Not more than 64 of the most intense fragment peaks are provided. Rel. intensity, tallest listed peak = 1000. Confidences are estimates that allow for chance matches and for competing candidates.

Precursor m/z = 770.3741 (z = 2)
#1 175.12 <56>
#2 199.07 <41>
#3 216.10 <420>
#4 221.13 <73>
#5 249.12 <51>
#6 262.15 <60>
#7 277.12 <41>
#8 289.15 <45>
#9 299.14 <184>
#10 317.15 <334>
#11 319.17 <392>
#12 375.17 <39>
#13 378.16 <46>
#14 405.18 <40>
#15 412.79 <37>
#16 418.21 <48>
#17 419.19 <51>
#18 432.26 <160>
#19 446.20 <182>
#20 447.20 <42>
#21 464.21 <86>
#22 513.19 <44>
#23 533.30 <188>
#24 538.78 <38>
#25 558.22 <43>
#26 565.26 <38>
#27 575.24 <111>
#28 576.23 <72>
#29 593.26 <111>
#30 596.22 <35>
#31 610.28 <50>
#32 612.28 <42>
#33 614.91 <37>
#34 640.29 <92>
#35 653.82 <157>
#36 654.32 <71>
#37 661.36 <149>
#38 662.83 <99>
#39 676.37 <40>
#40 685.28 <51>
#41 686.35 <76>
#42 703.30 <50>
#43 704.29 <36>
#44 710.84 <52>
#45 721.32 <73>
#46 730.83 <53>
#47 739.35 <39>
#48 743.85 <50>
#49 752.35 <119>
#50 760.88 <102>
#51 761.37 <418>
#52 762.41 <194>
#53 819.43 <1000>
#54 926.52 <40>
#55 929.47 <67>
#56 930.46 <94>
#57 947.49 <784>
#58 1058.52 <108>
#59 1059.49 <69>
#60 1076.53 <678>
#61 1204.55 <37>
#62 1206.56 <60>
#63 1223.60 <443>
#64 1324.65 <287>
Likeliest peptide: TNTFEQGTQTLGSR
Reliability: 0.99
Modified residues: none; Molecular formula: C63H102N20O25; Calculated mass: 1538.7325 Da
Peak identities:
| m/z | ion |
|---|---|
| 175.12 | y1 |
| 262.15 | y2 |
| 319.17 | y3 |
| 432.26 | y4 |
| 533.30 | y5 |
| 661.36 | y6 |
| 762.41 | y7 |
| 819.43 | y8 |
| 947.49 | y9 |
| 1076.53 | y10 |
| 538.78 | y10^2 |
| 1223.60 | y11 |
| 1324.65 | y12 |
| 662.83 | y12^2 |
| 216.10 | b2 |
| 317.15 | b3 |
| 464.21 | b4 |
| 593.26 | b5 |
| 721.32 | b6 |
| 929.47 | y9-H2O |
| 930.46 | y9-NH3 |
| 1058.52 | y10-H2O |
| 1206.56 | y11-NH3 |
| 653.82 | y12-H2O^2 |
| 654.32 | y12-NH3^2 |
| 710.84 | y13-H2O^2 |
| 199.07 | b2-NH3 |
| 299.14 | b3-H2O |
| 446.20 | b4-H2O |
| 575.24 | b5-H2O |
| 576.23 | b5-NH3 |
| 703.30 | b6-H2O |
| 704.29 | b6-NH3 |
| 1204.55 | b11-NH3 |
| 289.15 | a3 |
| 565.26 | a5 |
| 761.37 | precursor-H2O^2 |
| 221.13 | internal-TF-CO |
| 249.12 | internal-TF |
| 277.12 | internal-FE |
| 378.16 | internal-TFE |
| 405.18 | internal-FEQ |

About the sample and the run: Experimental condition: run type: standard. Fragmentation used: HCD. These are synthetic peptides, not a digest.